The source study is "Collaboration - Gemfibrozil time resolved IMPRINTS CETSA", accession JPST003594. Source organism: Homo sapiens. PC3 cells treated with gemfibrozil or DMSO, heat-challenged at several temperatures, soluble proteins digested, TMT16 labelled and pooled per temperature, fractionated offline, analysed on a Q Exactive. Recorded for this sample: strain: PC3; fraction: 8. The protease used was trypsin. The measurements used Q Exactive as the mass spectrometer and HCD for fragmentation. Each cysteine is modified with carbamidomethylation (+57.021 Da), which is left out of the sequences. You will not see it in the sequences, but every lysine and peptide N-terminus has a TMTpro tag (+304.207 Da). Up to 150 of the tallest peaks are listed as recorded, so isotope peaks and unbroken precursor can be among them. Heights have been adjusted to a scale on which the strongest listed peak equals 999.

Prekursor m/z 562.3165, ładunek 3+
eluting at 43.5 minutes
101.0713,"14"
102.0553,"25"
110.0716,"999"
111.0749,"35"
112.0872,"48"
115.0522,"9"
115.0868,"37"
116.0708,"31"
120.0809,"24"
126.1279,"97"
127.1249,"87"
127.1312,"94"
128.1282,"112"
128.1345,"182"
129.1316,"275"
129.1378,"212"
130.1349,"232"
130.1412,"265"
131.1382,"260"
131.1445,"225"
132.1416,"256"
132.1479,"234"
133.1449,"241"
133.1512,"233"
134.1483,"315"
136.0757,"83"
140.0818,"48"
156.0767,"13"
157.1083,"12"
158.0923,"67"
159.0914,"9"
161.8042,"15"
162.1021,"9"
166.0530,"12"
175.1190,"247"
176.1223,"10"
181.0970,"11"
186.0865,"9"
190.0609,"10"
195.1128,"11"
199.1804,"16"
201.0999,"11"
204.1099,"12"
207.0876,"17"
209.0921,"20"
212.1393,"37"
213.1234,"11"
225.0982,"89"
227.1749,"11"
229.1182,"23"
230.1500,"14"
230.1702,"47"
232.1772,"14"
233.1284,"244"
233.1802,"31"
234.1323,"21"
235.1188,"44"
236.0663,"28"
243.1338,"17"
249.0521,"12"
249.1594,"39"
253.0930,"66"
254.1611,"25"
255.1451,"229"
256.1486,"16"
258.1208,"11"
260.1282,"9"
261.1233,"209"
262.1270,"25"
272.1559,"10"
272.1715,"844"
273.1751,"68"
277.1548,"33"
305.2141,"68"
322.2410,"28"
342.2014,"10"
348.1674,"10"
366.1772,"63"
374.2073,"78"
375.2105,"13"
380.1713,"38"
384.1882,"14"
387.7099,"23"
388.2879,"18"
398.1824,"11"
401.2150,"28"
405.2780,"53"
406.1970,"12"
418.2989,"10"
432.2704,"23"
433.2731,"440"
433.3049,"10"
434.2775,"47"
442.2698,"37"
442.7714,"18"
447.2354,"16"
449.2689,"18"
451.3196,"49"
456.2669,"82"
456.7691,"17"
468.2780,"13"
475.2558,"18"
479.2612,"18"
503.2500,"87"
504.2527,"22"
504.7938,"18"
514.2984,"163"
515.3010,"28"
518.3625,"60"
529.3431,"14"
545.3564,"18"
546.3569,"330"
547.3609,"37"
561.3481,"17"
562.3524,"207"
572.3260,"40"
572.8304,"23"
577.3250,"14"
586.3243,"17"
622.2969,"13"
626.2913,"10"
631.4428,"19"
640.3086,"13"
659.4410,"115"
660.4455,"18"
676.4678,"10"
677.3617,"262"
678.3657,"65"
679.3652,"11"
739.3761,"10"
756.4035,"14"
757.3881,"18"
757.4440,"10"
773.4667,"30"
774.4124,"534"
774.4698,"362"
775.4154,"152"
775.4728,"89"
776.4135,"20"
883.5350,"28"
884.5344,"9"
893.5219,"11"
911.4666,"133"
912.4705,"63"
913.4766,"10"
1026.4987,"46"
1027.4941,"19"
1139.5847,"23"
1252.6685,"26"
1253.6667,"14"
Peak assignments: 175.1190 is y1, 272.1715 is y2, 401.2150 is y3, 514.2984 is y4, 677.3617 is y5, 774.4124 is y6, 387.7099 is y6++, 911.4666 is y7, 1026.4987 is y8, 1139.5847 is y9, 1252.6685 is y10, 433.2731 is b1, 546.3569 is b2, 659.4410 is b3, 774.4698 is b4, 456.2669 is b5++, 504.7938 is b6++, 586.3243 is b7++, 157.1083 is y1-H2O, 158.0923 is y1-NH3, 254.1611 is y2-H2O, 255.1451 is y2-NH3, 384.1882 is y3-NH3, 756.4035 is y6-H2O, 757.3881 is y6-NH3, 447.2354 is y7-H2O++, 757.4440 is b4-NH3, 893.5219 is b5-H2O, 577.3250 is b7-H2O++, 405.2780 is a1, 518.3625 is a2, 631.4428 is a3, 199.1804 is int LI-CO, 225.0982 is int DH-CO, 227.1749 is int LI, 229.1182 is int ID, 233.1284 is int PY-CO, 235.1188 is int HP, 243.1338 is int LE, 249.1594 is int YL-CO, 253.0930 is int DH, 261.1233 is int PY, 277.1548 is int YL, 342.2014 is int LID, 366.1772 is int IDH, 374.2073 is int PYL, 398.1824 is int HPY, 406.1970 is int YLE, 479.2612 is int LIDH, 503.2500 is int PYLE, 101.0713 is Imm-Q, 102.0553 is Imm-E, 110.0716 is Imm-H, 112.0872 is Imm-R-NH3, 136.0757 is Imm-Y, 305.2141 is tag ion, 126.1279 is reporter ion, 127.1249 is reporter ion, 127.1312 is reporter ion, 128.1282 is reporter ion, 128.1345 is reporter ion, 129.1316 is reporter ion, 129.1378 is reporter ion, 130.1349 is reporter ion, 130.1412 is reporter ion, 131.1382 is reporter ion, 131.1445 is reporter ion, 132.1416 is reporter ion, 132.1479 is reporter ion, 133.1449 is reporter ion, 133.1512 is reporter ion, 134.1483 is reporter ion, 111.0749 is Imm-H isotope, 176.1223 is y1 isotope, 234.1323 is int PY-CO isotope, 256.1486 is y2-NH3 isotope, 262.1270 is int PY isotope, 273.1751 is y2 isotope, 375.2105 is int PYL isotope, 434.2775 is b1 isotope, 456.7691 is b5++ isotope, 504.2527 is int PYLE isotope, 515.3010 is y4 isotope, 547.3609 is b2 isotope, 660.4455 is b3 isotope, 678.3657 is y5 isotope, 679.3652 is y5 2nd isotope, 775.4154 is y6 isotope, 775.4728 is b4 isotope, 776.4135 is y6 2nd isotope, 912.4705 is y7 isotope, 913.4766 is y7 2nd isotope, 1027.4941 is y8 isotope, 1253.6667 is y10 isotope
Likeliest peptide: QLIDHPYLEPR - 99%
Modifications: only the fixed ones | Elemental formula: C71[13C]7H122N18[15N]2O21 | Theoretical neutral mass: 1683.9269 Da | Backbone bonds with an ion: 10 of 10 | Protein: Serine/threonine-protein phosphatase 2A activator (PTPA, Q15257) | Organism: Homo sapiens | Order not fixed by the main ion series: none